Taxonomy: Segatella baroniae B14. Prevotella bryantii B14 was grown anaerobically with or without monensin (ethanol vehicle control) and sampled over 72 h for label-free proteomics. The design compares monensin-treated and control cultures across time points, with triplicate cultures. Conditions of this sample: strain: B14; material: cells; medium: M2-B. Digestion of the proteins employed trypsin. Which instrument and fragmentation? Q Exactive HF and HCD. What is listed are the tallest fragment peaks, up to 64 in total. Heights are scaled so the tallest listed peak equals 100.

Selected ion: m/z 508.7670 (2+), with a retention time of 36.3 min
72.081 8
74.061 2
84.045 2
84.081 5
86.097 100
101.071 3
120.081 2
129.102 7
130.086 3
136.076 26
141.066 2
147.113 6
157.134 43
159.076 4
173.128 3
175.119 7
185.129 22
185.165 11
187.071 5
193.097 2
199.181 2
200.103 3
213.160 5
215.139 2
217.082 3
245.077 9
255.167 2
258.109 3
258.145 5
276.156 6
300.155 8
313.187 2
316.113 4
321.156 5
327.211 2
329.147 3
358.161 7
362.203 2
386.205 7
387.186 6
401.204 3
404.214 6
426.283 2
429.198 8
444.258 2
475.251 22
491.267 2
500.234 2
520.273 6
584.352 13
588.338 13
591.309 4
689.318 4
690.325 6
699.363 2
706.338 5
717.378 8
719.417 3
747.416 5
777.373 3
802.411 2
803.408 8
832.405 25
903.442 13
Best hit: LADEIAQEK (secure)
Modifications: none; Explained intensity: 71%; Protein: Purine nucleoside phosphorylase (PBR_0312, D8E086); Residues: 164-172; Order taken from the database: none
Peak annotations:
ion	m/z
immonium E-H2O	84.045
immonium K-NH3	84.081
immonium L/I	86.097
immonium Q	101.071
y1-H2O	129.102
y1-NH3	130.086
y1	147.113
a2	157.134
internal AD-CO	159.076
b2	185.129
internal AD	187.071
internal AQ	200.103
internal DE-CO	217.082
internal DE	245.077
internal QE	258.109
y2-H2O	258.145
y2	276.156
b3	300.155
internal IAQ	313.187
internal ADE	316.113
internal AQE	329.147
internal DEI	358.161
y3-H2O	386.205
y3-NH3	387.186
a4	401.204
y3	404.214
b4	429.198
y4	475.251
y5	588.338
y6-H2O	699.363
y6	717.378
y7	832.405
y8	903.442